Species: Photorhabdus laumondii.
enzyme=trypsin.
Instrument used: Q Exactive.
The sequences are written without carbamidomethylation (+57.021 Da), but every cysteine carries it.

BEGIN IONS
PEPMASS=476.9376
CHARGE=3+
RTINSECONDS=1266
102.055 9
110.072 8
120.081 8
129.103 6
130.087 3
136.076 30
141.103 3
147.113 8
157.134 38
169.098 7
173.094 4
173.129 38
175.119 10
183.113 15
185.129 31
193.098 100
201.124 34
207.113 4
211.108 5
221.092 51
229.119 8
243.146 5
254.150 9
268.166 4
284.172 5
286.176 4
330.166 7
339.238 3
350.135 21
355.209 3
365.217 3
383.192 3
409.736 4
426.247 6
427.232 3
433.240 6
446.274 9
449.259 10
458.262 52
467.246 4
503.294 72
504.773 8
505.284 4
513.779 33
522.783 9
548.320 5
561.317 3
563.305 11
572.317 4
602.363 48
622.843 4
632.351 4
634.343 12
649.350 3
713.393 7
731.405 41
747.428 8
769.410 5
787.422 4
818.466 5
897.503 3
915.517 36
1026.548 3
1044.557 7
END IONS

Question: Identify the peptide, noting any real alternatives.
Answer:
* LATVEPALAHAAHK - 0.99

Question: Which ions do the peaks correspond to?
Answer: Imm-E at 102.055, Imm-H at 110.072, y1-H2O at 129.103, y1-NH3 at 130.087, y1 at 147.113, a2 at 157.134, b2 at 185.129, b3-H2O at 268.166, y2 at 284.172, b3 at 286.176, int. TVE at 330.166, y3 at 355.209, y8²⁺ at 409.736, y4 at 426.247, y9²⁺ at 458.262, y10-H2O²⁺ at 513.779, y10²⁺ at 522.783, int. PALAHA at 561.317, y5 at 563.305, y11²⁺ at 572.317, y12²⁺ at 622.843, y6 at 634.343, y13-H2O²⁺ at 649.350, y7 at 747.428, y8 at 818.466, y9 at 915.517, y10-H2O at 1026.548, y10 at 1044.557
Another precursor seems to contribute: GYEVGGTIR (2+, m/z 476.25): y1 at 175.119, b2 at 221.092, b3 at 350.135, y4 at 446.274, y5 at 503.294, y6 at 602.363, y7 at 731.405